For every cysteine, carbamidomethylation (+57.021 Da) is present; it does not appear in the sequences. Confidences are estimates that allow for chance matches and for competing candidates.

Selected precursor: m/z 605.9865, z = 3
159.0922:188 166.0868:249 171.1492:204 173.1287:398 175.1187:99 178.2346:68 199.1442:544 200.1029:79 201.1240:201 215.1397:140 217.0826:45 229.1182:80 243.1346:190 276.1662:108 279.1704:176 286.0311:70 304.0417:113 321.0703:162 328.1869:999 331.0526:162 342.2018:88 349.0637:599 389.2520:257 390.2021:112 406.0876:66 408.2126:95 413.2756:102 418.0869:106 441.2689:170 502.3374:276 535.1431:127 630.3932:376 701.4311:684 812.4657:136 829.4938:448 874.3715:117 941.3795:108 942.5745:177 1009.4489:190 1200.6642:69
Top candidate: SLSEAQEELQAQILTR
Confidence in the match: high
PTMs: none | Calculated monoisotopic mass: 1814.9374 Da | Precursor mass error: +0.1 ppm | Bond coverage: 10 of 15 | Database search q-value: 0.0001 | Measured neutral mass: 1814.938 Da | Order not fixed by the main ion series: S1-L2, S3-Q6
Ion assignments: 173.1287: a2, 175.1187: y1, 201.1240: b2, 276.1662: y2, 389.2520: y3, 502.3374: y4, 630.3932: y5, 701.4311: y6, 812.4657: y7-NH3, 829.4938: y7, 874.3715: b8, 942.5745: y8, 1200.6642: y10

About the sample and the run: Species listed for the study: Spodoptera frugiperda and Trichoplusia ni. Sample conditions: strain: High Five; material: cells; extract: tryptic peptides, high pH reversed-phase prefractionated; method: MaxQuant Andromeda peak list, HCD FTMS. Digestion enzyme: trypsin. Multiply charged fragments may be listed at their singly charged m/z, since the data were charge-deconvoluted.